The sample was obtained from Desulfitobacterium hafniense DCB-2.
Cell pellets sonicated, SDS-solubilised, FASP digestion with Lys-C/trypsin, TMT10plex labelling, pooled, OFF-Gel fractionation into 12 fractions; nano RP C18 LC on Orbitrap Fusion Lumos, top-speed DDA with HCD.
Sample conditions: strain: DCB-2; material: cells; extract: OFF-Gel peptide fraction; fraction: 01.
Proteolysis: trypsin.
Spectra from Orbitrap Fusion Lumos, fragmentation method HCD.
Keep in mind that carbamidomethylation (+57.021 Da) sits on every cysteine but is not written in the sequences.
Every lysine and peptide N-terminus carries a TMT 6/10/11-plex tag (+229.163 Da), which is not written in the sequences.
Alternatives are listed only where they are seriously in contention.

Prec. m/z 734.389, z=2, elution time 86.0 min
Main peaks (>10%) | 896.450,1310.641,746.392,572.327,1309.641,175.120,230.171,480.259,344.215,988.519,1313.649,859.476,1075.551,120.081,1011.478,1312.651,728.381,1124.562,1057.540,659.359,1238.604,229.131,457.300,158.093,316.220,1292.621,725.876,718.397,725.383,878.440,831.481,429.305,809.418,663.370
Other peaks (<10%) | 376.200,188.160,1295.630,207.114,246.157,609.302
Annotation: 120.08 [imm(F)], 158.09 [y1-17], 175.12 [y1], 229.13 [y2-17], 230.17 [tag ion], 246.16 [y2], 316.22 [a1], 344.22 [b1], 376.20 [y3-17], 429.31 [a2], 457.30 [b2], 480.26 [y4], 572.33 [b3], 609.30 [y5], 659.36 [b4], 718.40 [a5], 725.38 [p-18(2+)], 725.88 [p-17(2+)], 728.38 [b5-18], 746.39 [b5], 809.42 [y7], 831.48 [a6], 859.48 [b6], 878.44 [y8-18], 896.45 [y8], 988.52 [b7], 1011.48 [y9], 1057.54 [b8-18], 1075.55 [b8], 1124.56 [y10]
Ranked matches:
1. NLDSSIESFAR	confident, 99%
Elemental formula: C60[13C]4H103N16[15N]O22; Monoisotopic mass: 1466.7568 Da; Intensity explained: 77%; Bonds covered: 10 of 10; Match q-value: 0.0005; Protein's organism: Desulfitobacterium hafniense; Cleavage: one end was not made by the enzyme